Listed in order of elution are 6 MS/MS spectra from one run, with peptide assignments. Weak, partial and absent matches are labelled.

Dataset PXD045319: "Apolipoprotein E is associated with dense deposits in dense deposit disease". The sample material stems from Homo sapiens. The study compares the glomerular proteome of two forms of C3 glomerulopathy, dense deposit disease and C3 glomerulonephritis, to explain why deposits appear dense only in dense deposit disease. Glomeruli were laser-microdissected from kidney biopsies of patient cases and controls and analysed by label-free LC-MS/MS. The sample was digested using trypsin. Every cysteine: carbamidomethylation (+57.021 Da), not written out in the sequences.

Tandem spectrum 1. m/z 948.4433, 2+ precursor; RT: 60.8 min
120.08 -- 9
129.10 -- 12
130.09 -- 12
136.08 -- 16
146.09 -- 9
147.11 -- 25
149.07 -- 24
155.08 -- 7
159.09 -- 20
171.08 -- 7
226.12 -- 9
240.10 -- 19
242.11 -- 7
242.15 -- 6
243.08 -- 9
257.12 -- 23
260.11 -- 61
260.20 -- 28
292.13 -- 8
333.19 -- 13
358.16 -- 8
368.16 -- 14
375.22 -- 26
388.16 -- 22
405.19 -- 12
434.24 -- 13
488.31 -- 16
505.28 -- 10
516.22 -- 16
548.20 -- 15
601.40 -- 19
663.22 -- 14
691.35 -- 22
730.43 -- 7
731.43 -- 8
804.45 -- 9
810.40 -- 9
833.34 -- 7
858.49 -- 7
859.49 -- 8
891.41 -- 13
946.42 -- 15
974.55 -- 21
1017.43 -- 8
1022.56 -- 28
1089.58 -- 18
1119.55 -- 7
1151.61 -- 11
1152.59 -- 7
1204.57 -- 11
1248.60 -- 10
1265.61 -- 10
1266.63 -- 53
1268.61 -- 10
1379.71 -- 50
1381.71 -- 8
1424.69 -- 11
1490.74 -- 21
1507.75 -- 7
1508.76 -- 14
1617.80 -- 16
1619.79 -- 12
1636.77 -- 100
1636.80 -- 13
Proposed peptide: GPAFNMASPESDFGIN[Deamidated]LK 60%
Matched peaks:
120.08 -- 9 [immonium F]
129.10 -- 12 [y1-H2O]
130.09 -- 12 [y1-NH3]
136.08 -- 16 [unassigned]
146.09 -- 9 [unassigned]
147.11 -- 25 [y1]
149.07 -- 24 [unassigned]
155.08 -- 7 [b2]
159.09 -- 20 [unassigned]
171.08 -- 7 [unassigned]
226.12 -- 9 [b3]
240.10 -- 19 [unassigned]
242.11 -- 7 [unassigned]
242.15 -- 6 [unassigned]
243.08 -- 9 [unassigned]
257.12 -- 23 [unassigned]
260.11 -- 61 [unassigned]
260.20 -- 28 [y2]
292.13 -- 8 [unassigned]
333.19 -- 13 [unassigned]
358.16 -- 8 [unassigned]
368.16 -- 14 [unassigned]
375.22 -- 26 [y3]
388.16 -- 22 [unassigned]
405.19 -- 12 [unassigned]
434.24 -- 13 [unassigned]
488.31 -- 16 [y4]
505.28 -- 10 [unassigned]
516.22 -- 16 [unassigned]
548.20 -- 15 [unassigned]
601.40 -- 19 [unassigned]
663.22 -- 14 [unassigned]
691.35 -- 22 [unassigned]
730.43 -- 7 [unassigned]
731.43 -- 8 [unassigned]
804.45 -- 9 [unassigned]
810.40 -- 9 [unassigned]
833.34 -- 7 [unassigned]
858.49 -- 7 [unassigned]
859.49 -- 8 [unassigned]
891.41 -- 13 [unassigned]
946.42 -- 15 [unassigned]
974.55 -- 21 [unassigned]
1017.43 -- 8 [unassigned]
1022.56 -- 28 [unassigned]
1089.58 -- 18 [unassigned]
1119.55 -- 7 [unassigned]
1151.61 -- 11 [unassigned]
1152.59 -- 7 [unassigned]
1204.57 -- 11 [unassigned]
1248.60 -- 10 [unassigned]
1265.61 -- 10 [unassigned]
1266.63 -- 53 [unassigned]
1268.61 -- 10 [unassigned]
1379.71 -- 50 [unassigned]
1381.71 -- 8 [unassigned]
1424.69 -- 11 [unassigned]
1490.74 -- 21 [unassigned]
1507.75 -- 7 [unassigned]
1508.76 -- 14 [unassigned]
1617.80 -- 16 [unassigned]
1619.79 -- 12 [unassigned]
1636.77 -- 100 [unassigned]
1636.80 -- 13 [unassigned]

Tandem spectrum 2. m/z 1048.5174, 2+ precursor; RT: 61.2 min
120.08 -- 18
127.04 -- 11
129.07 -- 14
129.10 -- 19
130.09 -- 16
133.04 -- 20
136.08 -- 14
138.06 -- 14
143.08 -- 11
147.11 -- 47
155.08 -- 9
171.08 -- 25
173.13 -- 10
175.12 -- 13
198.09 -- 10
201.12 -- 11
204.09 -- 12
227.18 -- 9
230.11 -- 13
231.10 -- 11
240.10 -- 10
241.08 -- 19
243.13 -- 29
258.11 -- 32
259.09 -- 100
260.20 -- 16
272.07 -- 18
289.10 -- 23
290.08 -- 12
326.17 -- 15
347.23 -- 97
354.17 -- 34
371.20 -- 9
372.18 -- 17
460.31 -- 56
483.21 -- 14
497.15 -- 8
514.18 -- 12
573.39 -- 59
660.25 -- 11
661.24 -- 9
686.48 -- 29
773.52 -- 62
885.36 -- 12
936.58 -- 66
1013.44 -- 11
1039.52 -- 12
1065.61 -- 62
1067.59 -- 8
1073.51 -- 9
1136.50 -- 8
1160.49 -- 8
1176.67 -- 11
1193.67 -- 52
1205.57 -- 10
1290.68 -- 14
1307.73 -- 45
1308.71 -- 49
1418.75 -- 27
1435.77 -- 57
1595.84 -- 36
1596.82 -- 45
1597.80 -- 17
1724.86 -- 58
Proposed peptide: Q[Deamidated]EIECQNQEYSLLLSIK 98%
Matched peaks:
120.08 -- 18 [unassigned]
127.04 -- 11 [unassigned]
129.07 -- 14 [unassigned]
129.10 -- 19 [y1-H2O]
130.09 -- 16 [y1-NH3]
133.04 -- 20 [immonium C(cam)]
136.08 -- 14 [immonium Y]
138.06 -- 14 [unassigned]
143.08 -- 11 [unassigned]
147.11 -- 47 [y1]
155.08 -- 9 [unassigned]
171.08 -- 25 [unassigned]
173.13 -- 10 [int(SL-CO)]
175.12 -- 13 [unassigned]
198.09 -- 10 [unassigned]
201.12 -- 11 [int(SL)]
204.09 -- 12 [unassigned]
227.18 -- 9 [int(LL)]
230.11 -- 13 [int(QE-CO)]
231.10 -- 11 [a2]
240.10 -- 10 [int(QE-H2O)]
241.08 -- 19 [b2-H2O]
243.13 -- 29 [int(EI)]
258.11 -- 32 [int(QE)]
259.09 -- 100 [b2]
260.20 -- 16 [y2]
272.07 -- 18 [int(EC-H2O)]
289.10 -- 23 [int(CQ)]
290.08 -- 12 [int(EC)]
326.17 -- 15 [unassigned]
347.23 -- 97 [y3]
354.17 -- 34 [b3-H2O]
371.20 -- 9 [unassigned]
372.18 -- 17 [b3]
460.31 -- 56 [y4]
483.21 -- 14 [b4-H2O]
497.15 -- 8 [unassigned]
514.18 -- 12 [unassigned]
573.39 -- 59 [y5]
660.25 -- 11 [unassigned]
661.24 -- 9 [unassigned]
686.48 -- 29 [y6]
773.52 -- 62 [y7]
885.36 -- 12 [unassigned]
936.58 -- 66 [y8]
1013.44 -- 11 [unassigned]
1039.52 -- 12 [p-H2O++]
1065.61 -- 62 [y9]
1067.59 -- 8 [unassigned]
1073.51 -- 9 [unassigned]
1136.50 -- 8 [unassigned]
1160.49 -- 8 [unassigned]
1176.67 -- 11 [y10-NH3]
1193.67 -- 52 [y10]
1205.57 -- 10 [unassigned]
1290.68 -- 14 [y11-NH3]
1307.73 -- 45 [y11]
1308.71 -- 49 [unassigned]
1418.75 -- 27 [y12-NH3]
1435.77 -- 57 [y12]
1595.84 -- 36 [unassigned]
1596.82 -- 45 [unassigned]
1597.80 -- 17 [unassigned]
1724.86 -- 58 [y14]

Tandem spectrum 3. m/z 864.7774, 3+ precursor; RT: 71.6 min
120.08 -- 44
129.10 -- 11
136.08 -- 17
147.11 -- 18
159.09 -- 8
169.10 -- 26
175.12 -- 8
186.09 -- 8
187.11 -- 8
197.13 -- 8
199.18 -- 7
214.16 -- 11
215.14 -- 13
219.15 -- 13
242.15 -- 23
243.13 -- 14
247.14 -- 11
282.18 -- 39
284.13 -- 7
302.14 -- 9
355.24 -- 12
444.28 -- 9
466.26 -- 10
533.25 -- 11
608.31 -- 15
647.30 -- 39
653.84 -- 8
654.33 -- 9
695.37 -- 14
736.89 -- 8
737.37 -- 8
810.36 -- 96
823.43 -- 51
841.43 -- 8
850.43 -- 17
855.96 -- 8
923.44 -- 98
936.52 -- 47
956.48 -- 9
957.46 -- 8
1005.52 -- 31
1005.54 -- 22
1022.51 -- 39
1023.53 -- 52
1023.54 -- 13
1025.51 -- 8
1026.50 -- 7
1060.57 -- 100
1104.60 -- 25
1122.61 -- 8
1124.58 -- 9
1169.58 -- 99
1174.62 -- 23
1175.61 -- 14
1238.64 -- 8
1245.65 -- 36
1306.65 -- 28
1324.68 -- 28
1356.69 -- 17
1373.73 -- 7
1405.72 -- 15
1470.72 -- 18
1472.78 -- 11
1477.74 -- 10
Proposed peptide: PALPSTQQLSVDSVFVLYNQEEK 99%
Matched peaks:
120.08 -- 44 [immonium F]
129.10 -- 11 [y1-H2O]
136.08 -- 17 [immonium Y]
147.11 -- 18 [y1]
159.09 -- 8 [unassigned]
169.10 -- 26 [b2]
175.12 -- 8 [unassigned]
186.09 -- 8 [unassigned]
187.11 -- 8 [int(SV)]
197.13 -- 8 [unassigned]
199.18 -- 7 [unassigned]
214.16 -- 11 [int(QL-CO)]
215.14 -- 13 [unassigned]
219.15 -- 13 [int(VF-CO)]
242.15 -- 23 [int(QL)]
243.13 -- 14 [unassigned]
247.14 -- 11 [int(VF)]
282.18 -- 39 [b3]
284.13 -- 7 [int(SVD-H2O)]
302.14 -- 9 [int(SVD)]
355.24 -- 12 [unassigned]
444.28 -- 9 [unassigned]
466.26 -- 10 [b5]
533.25 -- 11 [y4]
608.31 -- 15 [unassigned]
647.30 -- 39 [y5]
653.84 -- 8 [unassigned]
654.33 -- 9 [unassigned]
695.37 -- 14 [b7]
736.89 -- 8 [unassigned]
737.37 -- 8 [unassigned]
810.36 -- 96 [y6]
823.43 -- 51 [b8]
841.43 -- 8 [unassigned]
850.43 -- 17 [unassigned]
855.96 -- 8 [unassigned]
923.44 -- 98 [y7]
936.52 -- 47 [b9]
956.48 -- 9 [unassigned]
957.46 -- 8 [unassigned]
1005.52 -- 31 [unassigned]
1005.54 -- 22 [b10-H2O]
1022.51 -- 39 [y8]
1023.53 -- 52 [unassigned]
1023.54 -- 13 [b10]
1025.51 -- 8 [unassigned]
1026.50 -- 7 [unassigned]
1060.57 -- 100 [unassigned]
1104.60 -- 25 [b11-H2O]
1122.61 -- 8 [b11]
1124.58 -- 9 [unassigned]
1169.58 -- 99 [y9]
1174.62 -- 23 [unassigned]
1175.61 -- 14 [unassigned]
1238.64 -- 8 [unassigned]
1245.65 -- 36 [unassigned]
1306.65 -- 28 [b13-H2O]
1324.68 -- 28 [b13]
1356.69 -- 17 [unassigned]
1373.73 -- 7 [unassigned]
1405.72 -- 15 [b14-H2O]
1470.72 -- 18 [y12]
1472.78 -- 11 [unassigned]
1477.74 -- 10 [unassigned]

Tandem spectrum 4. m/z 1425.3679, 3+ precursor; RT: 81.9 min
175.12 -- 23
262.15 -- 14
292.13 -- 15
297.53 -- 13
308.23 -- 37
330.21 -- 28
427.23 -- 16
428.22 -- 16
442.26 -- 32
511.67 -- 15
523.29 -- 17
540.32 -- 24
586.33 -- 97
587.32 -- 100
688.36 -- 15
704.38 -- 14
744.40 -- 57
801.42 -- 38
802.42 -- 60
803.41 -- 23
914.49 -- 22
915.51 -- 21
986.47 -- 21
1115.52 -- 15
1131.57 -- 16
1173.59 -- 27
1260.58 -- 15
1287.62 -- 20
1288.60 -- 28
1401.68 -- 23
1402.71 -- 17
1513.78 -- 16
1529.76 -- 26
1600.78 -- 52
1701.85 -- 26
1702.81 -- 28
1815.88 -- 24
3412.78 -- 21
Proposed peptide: QGQIIYNWQGAQSTQDEVAASAILTAQLDEELGGTPVQ[Deamidated]SR 85%
Matched peaks:
175.12 -- 23 [y1]
262.15 -- 14 [y2]
292.13 -- 15 [unassigned]
297.53 -- 13 [unassigned]
308.23 -- 37 [unassigned]
330.21 -- 28 [unassigned]
427.23 -- 16 [b4]
428.22 -- 16 [int(AQLD)]
442.26 -- 32 [unassigned]
511.67 -- 15 [unassigned]
523.29 -- 17 [b5-NH3]
540.32 -- 24 [b5]
586.33 -- 97 [unassigned]
587.32 -- 100 [y5]
688.36 -- 15 [y6]
704.38 -- 14 [unassigned]
744.40 -- 57 [unassigned]
801.42 -- 38 [unassigned]
802.42 -- 60 [y8]
803.41 -- 23 [unassigned]
914.49 -- 22 [unassigned]
915.51 -- 21 [y9]
986.47 -- 21 [b8-NH3]
1115.52 -- 15 [unassigned]
1131.57 -- 16 [b9]
1173.59 -- 27 [y11]
1260.58 -- 15 [unassigned]
1287.62 -- 20 [unassigned]
1288.60 -- 28 [y12]
1401.68 -- 23 [y13]
1402.71 -- 17 [unassigned]
1513.78 -- 16 [unassigned]
1529.76 -- 26 [y14]
1600.78 -- 52 [y15]
1701.85 -- 26 [y16]
1702.81 -- 28 [unassigned]
1815.88 -- 24 [unassigned]
3412.78 -- 21 [unassigned]

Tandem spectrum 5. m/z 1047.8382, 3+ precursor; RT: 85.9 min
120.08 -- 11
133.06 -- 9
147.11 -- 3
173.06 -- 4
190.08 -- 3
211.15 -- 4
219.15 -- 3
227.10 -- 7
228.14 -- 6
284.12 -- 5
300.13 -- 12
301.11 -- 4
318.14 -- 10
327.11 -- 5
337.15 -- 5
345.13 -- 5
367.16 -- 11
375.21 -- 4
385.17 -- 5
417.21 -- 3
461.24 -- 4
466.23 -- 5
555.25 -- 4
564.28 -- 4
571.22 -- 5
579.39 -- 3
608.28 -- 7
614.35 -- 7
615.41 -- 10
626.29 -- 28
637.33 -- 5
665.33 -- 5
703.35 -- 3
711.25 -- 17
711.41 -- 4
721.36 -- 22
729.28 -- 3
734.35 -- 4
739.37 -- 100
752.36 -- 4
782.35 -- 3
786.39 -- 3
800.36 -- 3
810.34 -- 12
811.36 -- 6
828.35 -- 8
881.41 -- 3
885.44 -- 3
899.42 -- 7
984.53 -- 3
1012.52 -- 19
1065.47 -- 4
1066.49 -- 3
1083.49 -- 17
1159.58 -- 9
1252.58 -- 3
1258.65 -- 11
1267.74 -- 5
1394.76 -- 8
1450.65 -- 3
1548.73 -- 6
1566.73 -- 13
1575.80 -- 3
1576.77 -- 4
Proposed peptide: HSQTTAIPSCPEGTVPLYSGFSFLFVQGN 90%
Matched peaks:
120.08 -- 11 [immonium F]
133.06 -- 9 [y1]
147.11 -- 3 [unassigned]
173.06 -- 4 [y2-NH3]
190.08 -- 3 [y2]
211.15 -- 4 [int(IP)]
219.15 -- 3 [unassigned]
227.10 -- 7 [int(PE)]
228.14 -- 6 [int(VQ)]
284.12 -- 5 [int(PEG)]
300.13 -- 12 [y3-H2O]
301.11 -- 4 [y3-NH3]
318.14 -- 10 [y3]
327.11 -- 5 [int(PSC-H2O)]
337.15 -- 5 [unassigned]
345.13 -- 5 [int(PSC)]
367.16 -- 11 [unassigned]
375.21 -- 4 [int(FVQ)]
385.17 -- 5 [int(PEGT)]
417.21 -- 3 [y4]
461.24 -- 4 [int(PLYS)]
466.23 -- 5 [unassigned]
555.25 -- 4 [b5]
564.28 -- 4 [y5]
571.22 -- 5 [int(PSCPE)]
579.39 -- 3 [unassigned]
608.28 -- 7 [b6-H2O]
614.35 -- 7 [unassigned]
615.41 -- 10 [unassigned]
626.29 -- 28 [b6]
637.33 -- 5 [unassigned]
665.33 -- 5 [int(PLYSGF)]
703.35 -- 3 [unassigned]
711.25 -- 17 [unassigned]
711.41 -- 4 [unassigned]
721.36 -- 22 [b7-H2O]
729.28 -- 3 [unassigned]
734.35 -- 4 [unassigned]
739.37 -- 100 [b7]
752.36 -- 4 [unassigned]
782.35 -- 3 [unassigned]
786.39 -- 3 [unassigned]
800.36 -- 3 [unassigned]
810.34 -- 12 [unassigned]
811.36 -- 6 [unassigned]
828.35 -- 8 [unassigned]
881.41 -- 3 [unassigned]
885.44 -- 3 [unassigned]
899.42 -- 7 [unassigned]
984.53 -- 3 [unassigned]
1012.52 -- 19 [unassigned]
1065.47 -- 4 [b10-H2O]
1066.49 -- 3 [unassigned]
1083.49 -- 17 [b10]
1159.58 -- 9 [unassigned]
1252.58 -- 3 [unassigned]
1258.65 -- 11 [unassigned]
1267.74 -- 5 [unassigned]
1394.76 -- 8 [unassigned]
1450.65 -- 3 [b14-NH3]
1548.73 -- 6 [b15-H2O]
1566.73 -- 13 [b15]
1575.80 -- 3 [y14]
1576.77 -- 4 [unassigned]

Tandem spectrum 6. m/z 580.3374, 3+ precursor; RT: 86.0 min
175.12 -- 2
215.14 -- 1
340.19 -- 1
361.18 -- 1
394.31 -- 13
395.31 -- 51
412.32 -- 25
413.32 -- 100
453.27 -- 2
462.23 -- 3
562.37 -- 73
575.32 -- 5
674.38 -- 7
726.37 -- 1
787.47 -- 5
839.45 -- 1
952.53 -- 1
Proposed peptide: ITEGVPQ[Deamidated]LLIVLTADR 85%
Matched peaks:
175.12 -- 2 [y1]
215.14 -- 1 [b2]
340.19 -- 1 [unassigned]
361.18 -- 1 [y3]
394.31 -- 13 [unassigned]
395.31 -- 51 [unassigned]
412.32 -- 25 [unassigned]
413.32 -- 100 [unassigned]
453.27 -- 2 [unassigned]
462.23 -- 3 [y4]
562.37 -- 73 [unassigned]
575.32 -- 5 [y5]
674.38 -- 7 [y6]
726.37 -- 1 [b7]
787.47 -- 5 [y7]
839.45 -- 1 [b8]
952.53 -- 1 [b9]